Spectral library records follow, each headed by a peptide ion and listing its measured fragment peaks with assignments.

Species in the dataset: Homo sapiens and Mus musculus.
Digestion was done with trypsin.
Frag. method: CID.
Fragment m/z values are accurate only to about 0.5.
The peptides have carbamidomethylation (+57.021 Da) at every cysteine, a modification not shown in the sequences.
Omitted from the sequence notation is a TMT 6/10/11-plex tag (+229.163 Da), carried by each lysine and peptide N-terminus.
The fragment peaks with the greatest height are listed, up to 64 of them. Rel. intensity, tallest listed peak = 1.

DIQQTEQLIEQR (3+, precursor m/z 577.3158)
230.22; 0.04 / 303.12; 0.11 (y2) / 355.16; 0.06 / 376.27; 0.07 / 399.25; 0.06 / 408.42; 0.12 (b5++) / 415.10; 0.05 / 432.08; 0.37 (y3) / 433.19; 0.07 (y3 isotope) / 458.21; 0.05 /
463.86; 0.36 (b6-H2O++) / 466.65; 0.04 / 472.70; 0.14 (b6++) / 502.39; 0.04 / 504.88; 0.05 / 513.83; 0.04 / 519.95; 0.04 / 525.52; 0.05 / 527.93; 0.14 (b7-H2O++) / 536.89; 0.17 (b7++) /
543.09; 0.07 / 545.48; 0.38 (y4) / 548.51; 0.04 / 549.50; 0.08 / 550.60; 0.03 / 555.39; 0.08 / 557.36; 0.07 / 559.26; 0.08 / 561.59; 0.09 / 562.70; 0.04 /
563.37; 0.05 / 564.17; 0.07 / 565.47; 0.29 / 567.01; 0.05 / 568.06; 0.17 / 571.29; 0.35 (precursor-H2O+++) / 584.21; 0.04 / 586.39; 0.08 (b3) / 593.30; 0.91 (b8++) / 598.01; 0.10 /
620.73; 0.04 / 636.15; 0.04 / 648.95; 0.03 / 649.91; 1.00 (b9++) / 651.48; 0.04 / 658.17; 0.15 (y5) / 659.21; 0.05 (y5 isotope) / 660.11; 0.05 / 681.92; 0.05 / 686.25; 0.04 /
702.94; 0.09 / 713.21; 0.04 / 714.36; 0.32 (b4 or b10++) / 716.86; 0.04 / 735.32; 0.06 / 736.39; 0.06 / 769.48; 0.04 / 770.21; 0.04 / 778.46; 0.06 (b11++) / 786.31; 0.15 (y6) /
787.42; 0.05 (y6 isotope) / 915.46; 0.04 (y7) / 944.44; 0.05 (b6) / 1072.48; 0.04 (b7)
Confidence in the match: almost certain, 99%

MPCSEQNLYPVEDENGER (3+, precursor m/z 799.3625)
248.32; 0.03 / 361.20; 0.04 / 376.17; 0.05 / 513.90; 0.03 / 522.77; 0.25 (y9++) / 538.69; 0.17 (b7++) / 581.64; 0.15 / 586.88; 0.04 / 595.23; 1.00 (b8++ or y10-H2O++) / 604.52; 0.19 (y10++) /
647.02; 0.03 / 660.17; 0.08 / 663.18; 0.03 / 668.82; 0.05 / 676.90; 0.65 (b9++) / 686.31; 0.03 / 694.18; 0.06 / 719.12; 0.03 (y6) / 732.93; 0.04 / 745.64; 0.08 /
746.78; 0.14 / 758.59; 0.06 / 766.18; 0.04 / 767.61; 0.94 / 769.34; 0.04 / 772.81; 0.04 / 775.36; 0.03 / 778.12; 0.04 / 780.89; 0.04 / 781.54; 0.16 (y13++) /
788.23; 0.04 / 790.56; 0.07 / 834.24; 0.04 (b5) / 848.25; 0.09 (y7) / 865.24; 0.03 / 869.14; 0.07 / 878.21; 0.05 / 879.37; 0.04 / 890.03; 0.04 / 903.29; 0.06 /
904.34; 0.06 / 962.30; 0.03 (b6) / 975.33; 0.04 / 1005.26; 0.08 / 1010.88; 0.04 / 1020.07; 0.04 / 1025.67; 0.05 / 1027.28; 0.05 (y9-NH3) / 1044.24; 0.58 (y9) / 1045.17; 0.35 (y9 isotope) /
1074.76; 0.07 / 1075.40; 0.07 / 1104.49; 0.04 / 1109.70; 0.04 / 1111.43; 0.10 (b17++) / 1119.49; 0.17 / 1120.66; 0.17 / 1189.31; 0.15 (b8) / 1190.38; 0.06 (b8 isotope) / 1207.30; 0.21 (y10) /
1208.25; 0.09 (y10 isotope) / 1234.22; 0.06 / 1352.17; 0.15 / 1353.29; 0.10
Confidence in the match: almost certain, 99%

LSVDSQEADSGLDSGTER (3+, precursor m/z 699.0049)
376.11; 0.15 / 405.17; 0.15 (y3) / 444.21; 0.11 (y4-H2O) / 462.12; 0.31 (y4) / 463.29; 0.13 (y4 isotope) / 486.05; 0.13 / 494.76; 0.69 / 496.04; 0.10 / 529.27; 0.28 (b3) / 530.16; 0.36 /
531.04; 0.22 / 549.07; 0.35 (y5) / 550.16; 0.14 (y5 isotope) / 554.56; 0.09 (y11++) / 578.36; 0.12 / 587.44; 0.17 / 588.16; 0.18 (b9++) / 591.07; 0.34 / 592.19; 0.50 / 593.24; 0.47 /
594.31; 0.18 / 622.40; 0.13 (b10-H2O++) / 631.29; 1.00 (b10++) / 636.66; 0.09 / 644.23; 0.12 (b4) / 646.15; 0.27 (y6-H2O) / 650.69; 0.94 (b11-H2O++) / 651.38; 0.49 / 659.83; 0.21 (b11++) / 664.07; 0.65 (y6) /
665.37; 0.09 / 667.11; 0.27 / 677.88; 0.15 / 680.95; 0.13 / 687.04; 0.94 / 689.95; 0.10 / 692.80; 0.34 / 707.66; 0.18 / 716.34; 0.76 (b12++) / 772.76; 0.09 /
773.84; 0.17 (b13++) / 777.41; 0.49 (y7) / 803.45; 0.23 / 804.37; 0.48 / 805.41; 0.72 / 806.43; 0.32 / 817.08; 0.32 / 817.71; 0.49 (b14++) / 834.12; 0.33 (y8) / 835.13; 0.12 (y8 isotope) /
835.94; 0.10 / 836.98; 0.12 (b15-H2O++) / 845.79; 0.13 (b15++) / 859.31; 0.22 (b6) / 896.38; 0.10 (b16++) / 921.34; 0.30 (y9) / 952.57; 0.19 / 988.35; 0.13 (b7) / 1018.22; 0.19 / 1019.37; 0.18 /
1021.51; 0.11 / 1036.18; 0.18 (y10) / 1107.29; 0.15 (y11) / 1174.53; 0.08 (b9)
Confidence in the match: almost certain, 99%

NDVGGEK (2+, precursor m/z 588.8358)
230.08; 0.12 / 272.14; 0.03 / 344.14; 0.07 (b1) / 345.19; 0.02 / 361.13; 0.02 / 362.22; 0.03 / 376.11; 0.19 (y1) / 377.03; 0.03 (y1 isotope) / 459.11; 0.65 (b2) / 460.07; 0.09 (b2 isotope) /
500.14; 0.21 / 501.12; 0.02 / 504.08; 0.03 / 505.14; 0.02 / 508.16; 0.03 / 511.21; 0.05 / 530.33; 0.03 / 538.69; 0.02 / 543.23; 0.24 / 544.47; 0.02 /
547.79; 0.07 / 555.90; 0.04 / 556.56; 0.05 / 557.28; 0.05 / 558.27; 0.22 (b3) / 560.01; 0.03 / 562.00; 0.05 / 562.64; 0.03 / 565.41; 0.03 / 567.06; 0.05 /
570.73; 0.15 / 572.38; 1.00 / 577.27; 0.03 / 580.21; 0.83 / 582.67; 0.04 / 602.75; 0.05 / 607.39; 0.02 / 612.20; 0.07 / 615.13; 0.04 (b4) / 618.34; 0.02 /
619.23; 0.23 (y4) / 620.27; 0.06 (y4 isotope) / 633.33; 0.04 / 672.55; 0.04 / 705.27; 0.02 / 718.30; 0.49 (y5) / 719.33; 0.10 (y5 isotope) / 723.23; 0.06 / 724.14; 0.03 / 801.28; 0.14 (b6) /
802.63; 0.03 / 815.45; 0.03 / 819.27; 0.06 / 833.33; 0.10 (y6) / 834.20; 0.03 (y6 isotope) / 947.49; 0.09 / 1001.28; 0.02 / 1004.24; 0.04 / 1018.33; 0.10 / 1019.33; 0.21 /
1020.32; 0.15 / 1021.41; 0.15 / 1022.40; 0.13 / 1023.44; 0.03
Confidence in the match: almost certain, 98%